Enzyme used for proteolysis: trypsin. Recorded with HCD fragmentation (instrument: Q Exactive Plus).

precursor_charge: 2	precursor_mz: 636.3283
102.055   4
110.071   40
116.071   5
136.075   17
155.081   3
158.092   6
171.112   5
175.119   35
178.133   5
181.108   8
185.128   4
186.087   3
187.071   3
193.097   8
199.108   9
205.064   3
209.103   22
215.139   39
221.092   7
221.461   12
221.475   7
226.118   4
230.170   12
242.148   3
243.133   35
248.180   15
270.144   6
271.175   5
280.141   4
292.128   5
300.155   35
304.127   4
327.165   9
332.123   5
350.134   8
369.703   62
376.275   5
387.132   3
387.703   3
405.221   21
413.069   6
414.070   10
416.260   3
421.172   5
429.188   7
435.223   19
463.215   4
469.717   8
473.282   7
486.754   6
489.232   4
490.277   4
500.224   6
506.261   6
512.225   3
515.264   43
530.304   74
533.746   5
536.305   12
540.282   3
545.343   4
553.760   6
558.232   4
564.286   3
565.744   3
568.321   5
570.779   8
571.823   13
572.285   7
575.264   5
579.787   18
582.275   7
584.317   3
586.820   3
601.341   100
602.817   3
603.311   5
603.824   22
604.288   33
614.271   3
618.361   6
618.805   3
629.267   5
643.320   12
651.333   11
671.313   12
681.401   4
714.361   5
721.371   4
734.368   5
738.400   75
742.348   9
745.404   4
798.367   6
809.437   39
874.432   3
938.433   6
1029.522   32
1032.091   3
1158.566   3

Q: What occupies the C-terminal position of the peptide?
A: R (arginine).

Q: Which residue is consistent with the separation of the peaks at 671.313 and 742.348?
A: Gap: 71.035 | Match: alanine (A) | Residue mass: 71.037

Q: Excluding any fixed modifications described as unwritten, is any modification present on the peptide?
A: Negative.

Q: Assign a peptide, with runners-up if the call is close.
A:
  LEGYAHAGGGALR (prob. 99%)

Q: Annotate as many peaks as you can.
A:
* 102.055 = immonium E
* 110.071 = immonium H
* 136.075 = immonium Y
* 158.092 = y1-NH3+
* 175.119 = y1+
* 181.108 = int(AH-CO)
* 185.128 = int(AL)
* 186.087 = int(AGG)
* 187.071 = int(EG)
* 193.097 = int(GY-CO)
* 209.103 = int(AH)
* 215.139 = a2+
* 221.092 = int(GY)
* 242.148 = int(GAL)
* 243.133 = b2+
* 271.175 = y2-NH3+
* 280.141 = int(AHA)
* 292.128 = int(GYA)
* 300.155 = b3+
* 332.123 = int(EGY-H2O)
* 350.134 = int(EGY)
* 369.703 = y8++
* 405.221 = y9++
* 416.260 = y4+
* 421.172 = int(EGYA)
* 429.188 = int(GYAH)
* 435.223 = a4+
* 463.215 = b4+
* 473.282 = y5+
* 486.754 = y10++
* 515.264 = y11++
* 530.304 = y6+
* 570.779 = y12-H2O++
* 579.787 = y12++
* 584.317 = y7-NH3+
* 601.341 = y7+
* 643.320 = a6+
* 671.313 = b6+
* 714.361 = a7+
* 721.371 = y8-NH3+
* 738.400 = y8+
* 742.348 = b7+
* 809.437 = y9+
* 1029.522 = y11+
* 1158.566 = y12+